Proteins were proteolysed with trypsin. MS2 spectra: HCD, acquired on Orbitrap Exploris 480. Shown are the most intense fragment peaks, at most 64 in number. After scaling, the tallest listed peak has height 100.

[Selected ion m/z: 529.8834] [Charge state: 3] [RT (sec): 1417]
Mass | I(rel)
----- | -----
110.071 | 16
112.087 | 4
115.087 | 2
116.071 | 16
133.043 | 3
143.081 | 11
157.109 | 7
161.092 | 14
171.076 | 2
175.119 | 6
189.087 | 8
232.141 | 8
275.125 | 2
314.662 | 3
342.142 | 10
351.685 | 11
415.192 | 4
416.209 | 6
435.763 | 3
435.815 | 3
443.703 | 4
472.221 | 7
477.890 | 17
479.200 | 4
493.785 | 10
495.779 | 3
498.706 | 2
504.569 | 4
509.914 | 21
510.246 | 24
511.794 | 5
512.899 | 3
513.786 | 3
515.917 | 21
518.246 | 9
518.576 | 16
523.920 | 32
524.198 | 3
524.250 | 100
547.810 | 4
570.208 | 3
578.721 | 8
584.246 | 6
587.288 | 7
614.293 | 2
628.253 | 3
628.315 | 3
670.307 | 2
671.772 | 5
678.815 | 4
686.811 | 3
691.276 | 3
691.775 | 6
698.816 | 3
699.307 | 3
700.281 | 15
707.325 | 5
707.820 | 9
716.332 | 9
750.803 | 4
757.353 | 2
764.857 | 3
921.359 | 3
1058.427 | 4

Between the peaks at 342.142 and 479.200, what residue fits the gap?
The spacing of 137.058 matches histidine (H), whose residue mass is 137.059.

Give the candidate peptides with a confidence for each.
- STGSVC[Carbamidomethyl]HDHQHHGE [confident]

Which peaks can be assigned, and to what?
- imm. H, 110.071
- y12++, 700.281
- a2+, 161.092
- y3+, 342.142
- y9++, 578.721
- b2+, 189.087
- y12-NH3++, 691.775
- y11++, 671.772
- y13++, 750.803
- y4+, 479.200
- y12-H2O++, 691.276
- imm. C(cam), 133.043
- y10++, 628.253
- y9-NH3++, 570.208
- y8++, 498.706
- b2-H2O+, 171.076